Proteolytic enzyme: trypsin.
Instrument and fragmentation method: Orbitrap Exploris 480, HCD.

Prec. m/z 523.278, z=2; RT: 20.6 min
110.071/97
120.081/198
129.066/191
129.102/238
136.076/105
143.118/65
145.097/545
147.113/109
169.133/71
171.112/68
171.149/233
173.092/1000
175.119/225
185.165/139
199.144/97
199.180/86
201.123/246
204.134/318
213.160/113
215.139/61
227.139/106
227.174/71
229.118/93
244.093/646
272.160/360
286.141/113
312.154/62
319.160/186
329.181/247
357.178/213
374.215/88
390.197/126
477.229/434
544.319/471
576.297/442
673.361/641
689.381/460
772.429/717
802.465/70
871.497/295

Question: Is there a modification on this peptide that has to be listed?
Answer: No, none.

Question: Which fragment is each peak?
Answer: y1 +K 147.113 | y2 +G 204.134 | y3 +D 319.160 | y4 +A 390.197 | y5 +S 477.229 | y6 +V 576.297 | y7 +L 689.381 | y8 +I 802.465 | b2 +AG 129.066 | b3 +D 244.093 | b4 +I 357.178 | y1-H2O 129.102 | a4 329.181 | GDI internal 286.141

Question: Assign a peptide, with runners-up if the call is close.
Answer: AGDILVSADGK 0.99
Probable second peptide in the scan: TAVVEGLAQR/2 at m/z 522.29, with b2 173.092 | y1 175.119 | b3 272.160 | y3 374.215 | y5 544.319 | y6 673.361 | y7 772.429 | y8 871.497